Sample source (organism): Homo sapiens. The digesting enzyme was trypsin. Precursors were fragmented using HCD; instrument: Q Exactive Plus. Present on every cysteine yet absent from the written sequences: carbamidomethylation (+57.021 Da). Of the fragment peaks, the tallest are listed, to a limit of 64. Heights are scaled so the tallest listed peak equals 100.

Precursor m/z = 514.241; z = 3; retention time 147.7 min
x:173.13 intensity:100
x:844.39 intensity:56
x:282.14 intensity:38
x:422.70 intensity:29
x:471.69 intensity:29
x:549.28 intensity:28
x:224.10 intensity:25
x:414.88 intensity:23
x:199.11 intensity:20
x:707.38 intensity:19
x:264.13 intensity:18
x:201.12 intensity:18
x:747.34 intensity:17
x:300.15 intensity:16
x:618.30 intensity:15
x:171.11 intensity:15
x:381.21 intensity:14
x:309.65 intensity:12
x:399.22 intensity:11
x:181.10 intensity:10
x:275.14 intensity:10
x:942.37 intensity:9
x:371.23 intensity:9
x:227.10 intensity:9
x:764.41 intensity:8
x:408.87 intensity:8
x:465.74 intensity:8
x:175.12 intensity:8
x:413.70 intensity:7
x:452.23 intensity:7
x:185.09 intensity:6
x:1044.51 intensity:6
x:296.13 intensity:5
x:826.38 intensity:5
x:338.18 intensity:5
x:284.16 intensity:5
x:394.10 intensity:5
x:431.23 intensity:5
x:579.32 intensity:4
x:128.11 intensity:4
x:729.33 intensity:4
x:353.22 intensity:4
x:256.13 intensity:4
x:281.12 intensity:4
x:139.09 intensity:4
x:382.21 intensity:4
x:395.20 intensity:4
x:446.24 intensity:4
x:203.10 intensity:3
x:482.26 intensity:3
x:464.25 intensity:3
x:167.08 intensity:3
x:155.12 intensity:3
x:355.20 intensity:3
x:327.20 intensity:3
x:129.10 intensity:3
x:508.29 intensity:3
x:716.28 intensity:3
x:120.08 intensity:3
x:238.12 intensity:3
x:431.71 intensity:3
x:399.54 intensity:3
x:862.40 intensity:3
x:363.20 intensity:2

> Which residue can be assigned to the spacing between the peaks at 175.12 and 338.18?
The spacing comes out at 163.06. That corresponds to tyrosine (Y), residue mass 163.06.

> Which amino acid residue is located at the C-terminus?
Residue: arginine (R).

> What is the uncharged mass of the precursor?
That works out to 1539.701 Da: (m/z − 1.00728) × 3.

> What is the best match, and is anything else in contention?
SLPTTVPES(+79.97)PNYR
Conf.: 0.99

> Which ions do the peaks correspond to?
int(PT-CO): 171.11
a2: 173.13
y1: 175.12
int(PT-H2O): 181.10
int(TT-H2O): 185.09
int(PT): 199.11
b2: 201.12
int(TT): 203.10
int(PE): 227.10
y4++: 275.14
int(PTT-H2O): 282.14
int(PTT): 300.15
y5-H3PO4++: 309.65
y2: 338.18
a4: 371.23
b4-H2O: 381.21
int(PES(+79.97)): 394.10
b4: 399.22
y7-H3PO4++: 422.70
y3: 452.23
y7++: 471.69
b5-H2O: 482.26
y4: 549.28
y5-H3PO4: 618.30
y5: 716.28
y6-H3PO4: 747.34
y7-H3PO4: 844.39
y7: 942.37
y9-H3PO4: 1044.51

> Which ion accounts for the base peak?
Ion: a2. m/z: 173.13. Corresponds to the first 2 residues (SL), charge 1+, minus CO.

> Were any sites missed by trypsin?
No missed sites.

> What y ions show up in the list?
y1, y2, y3, y4, y5 and y7.

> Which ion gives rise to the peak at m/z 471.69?
The ion y7++ gives the peak at m/z 471.69; it corresponds to the last 7 residues (PESPNYR), charge 2+.